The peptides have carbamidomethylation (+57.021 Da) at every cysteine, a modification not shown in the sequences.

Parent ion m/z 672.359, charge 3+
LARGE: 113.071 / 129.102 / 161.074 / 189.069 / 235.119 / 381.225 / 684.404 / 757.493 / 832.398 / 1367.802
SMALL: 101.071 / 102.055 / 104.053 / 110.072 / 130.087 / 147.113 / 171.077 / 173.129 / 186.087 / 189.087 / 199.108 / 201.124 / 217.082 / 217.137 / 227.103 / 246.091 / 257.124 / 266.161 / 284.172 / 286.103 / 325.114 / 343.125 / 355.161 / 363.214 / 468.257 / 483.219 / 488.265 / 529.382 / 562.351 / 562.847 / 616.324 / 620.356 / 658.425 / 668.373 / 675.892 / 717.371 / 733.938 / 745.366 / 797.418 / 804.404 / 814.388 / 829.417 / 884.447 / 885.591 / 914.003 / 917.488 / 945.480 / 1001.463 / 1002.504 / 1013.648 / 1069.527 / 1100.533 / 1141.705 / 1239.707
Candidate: GMGDSTVPEQQKVELLRK
Probability correct: 0.99
Chemical formula: C85H147N25O29S; Protein match: Carnitine O-acetyltransferase (Crat, P47934); Protein positions: 481-498; Protein's organism: Mus musculus; Measured neutral mass: 2014.055 Da
Assigned peaks: {"101.071": "immonium Q", "102.055": "immonium E", "104.053": "immonium M", "129.102": "y1-H2O", "130.087": "y1-NH3", "147.113": "y1", "161.074": "a2", "189.069": "b2", "246.091": "b3", "355.161": "internal PEQ", "483.219": "internal PEQQ", "529.382": "y4", "562.351": "y9-H2O^2+", "562.847": "y9-NH3^2+", "658.425": "y5", "675.892": "y11-NH3^2+", "684.404": "y11^2+", "733.938": "y12^2+", "757.493": "y6", "885.591": "y7", "914.003": "y16^2+", "1013.648": "y8", "1141.705": "y9", "1367.802": "y11"}

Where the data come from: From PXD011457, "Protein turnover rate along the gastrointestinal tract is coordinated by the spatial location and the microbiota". The analysed material came from Mus musculus. The sample: fraction: SAX fraction pH 11. The digesting enzyme was trypsin. How were the ions fragmented? By HCD.